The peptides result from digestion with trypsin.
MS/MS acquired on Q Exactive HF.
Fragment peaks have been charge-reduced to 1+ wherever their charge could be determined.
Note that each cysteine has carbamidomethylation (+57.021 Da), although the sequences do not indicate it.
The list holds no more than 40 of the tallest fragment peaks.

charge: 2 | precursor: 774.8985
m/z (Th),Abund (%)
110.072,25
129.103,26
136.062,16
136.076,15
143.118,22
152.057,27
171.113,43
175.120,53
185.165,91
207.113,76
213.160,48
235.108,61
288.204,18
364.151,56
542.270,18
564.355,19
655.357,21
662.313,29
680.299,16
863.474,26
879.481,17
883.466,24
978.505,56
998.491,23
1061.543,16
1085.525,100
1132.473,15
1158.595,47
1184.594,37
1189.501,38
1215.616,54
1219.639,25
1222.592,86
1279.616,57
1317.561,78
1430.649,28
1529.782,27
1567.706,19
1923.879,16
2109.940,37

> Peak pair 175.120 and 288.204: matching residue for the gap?
The spacing of 113.084 matches leucine or isoleucine (L/I), whose residue mass is 113.084.

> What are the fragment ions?
y1 (175.120), y2 (288.204), y4 (564.355), y7 (863.474), y8 (978.505), y10 (1222.592), y11 (1279.616), b2 (171.113), y9-CH4SO (1061.543), y10-CH4SO (1158.595), y11-CH4SO (1215.616), a2 (143.118), imm(Y) (136.076)

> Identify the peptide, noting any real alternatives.
1. VAVGPM(ox)DNNAYLLR (0.99)

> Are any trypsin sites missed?
None were missed.